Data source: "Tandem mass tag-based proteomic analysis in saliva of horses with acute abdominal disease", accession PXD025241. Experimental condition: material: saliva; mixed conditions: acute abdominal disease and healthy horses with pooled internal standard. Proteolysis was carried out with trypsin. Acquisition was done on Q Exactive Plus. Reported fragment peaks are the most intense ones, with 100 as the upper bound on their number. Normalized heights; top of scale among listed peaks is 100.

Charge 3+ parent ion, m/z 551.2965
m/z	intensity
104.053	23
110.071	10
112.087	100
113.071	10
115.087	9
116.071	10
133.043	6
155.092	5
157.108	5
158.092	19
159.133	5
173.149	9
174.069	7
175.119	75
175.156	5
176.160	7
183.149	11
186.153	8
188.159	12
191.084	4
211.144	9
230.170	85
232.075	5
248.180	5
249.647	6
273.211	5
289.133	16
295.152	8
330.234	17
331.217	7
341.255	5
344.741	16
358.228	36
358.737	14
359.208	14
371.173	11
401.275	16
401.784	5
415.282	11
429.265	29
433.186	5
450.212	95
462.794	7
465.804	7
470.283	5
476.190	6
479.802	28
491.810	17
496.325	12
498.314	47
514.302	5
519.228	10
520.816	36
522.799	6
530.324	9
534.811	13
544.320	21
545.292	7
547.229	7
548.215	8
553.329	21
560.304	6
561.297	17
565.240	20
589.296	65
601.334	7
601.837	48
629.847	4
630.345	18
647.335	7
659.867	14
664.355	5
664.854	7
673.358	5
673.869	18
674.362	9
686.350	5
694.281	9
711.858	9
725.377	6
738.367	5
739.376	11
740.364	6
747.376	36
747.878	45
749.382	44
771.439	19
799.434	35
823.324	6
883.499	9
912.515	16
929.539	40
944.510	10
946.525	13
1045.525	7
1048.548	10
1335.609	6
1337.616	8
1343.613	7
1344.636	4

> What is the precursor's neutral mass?
Take the m/z, subtract 1.00728, multiply what remains by 3, and you get 1650.868 Da.

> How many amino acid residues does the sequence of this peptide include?
Residues: 10.

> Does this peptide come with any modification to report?
Yes, record a TMT 6/10/11-plex tag on the N-terminus, a TMT 6/10/11-plex tag on K2 and deamidation on N6.

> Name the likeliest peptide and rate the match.
* (tmt)-EK(tmt)IEEN(deam)GSMR: very high

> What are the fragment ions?
  104.05 Imm-M
  112.09 Imm-R-NH3
  157.11 y1-H2O
  158.09 y1-NH3
  175.12 y1
  230.17 whole tag
  289.13 y2-NH3
  331.22 a1
  358.74 b2++
  359.21 b1
  415.28 b3++
  433.19 y4-NH3
  450.21 y4
  479.80 b4++
  544.32 b5++
  545.29 p-H2O+++
  547.23 y5-H2O
  548.22 y5-NH3
  565.24 y5
  601.84 b6++
  630.35 b7++
  647.34 y9++
  664.85 b8-H2O++
  673.87 b8++
  694.28 y6
  739.38 b9++
  823.32 y7

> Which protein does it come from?
Major allergen Equ c 1 (Q95182), residues 48 to 57 (not unique: other genes encoding it, 4).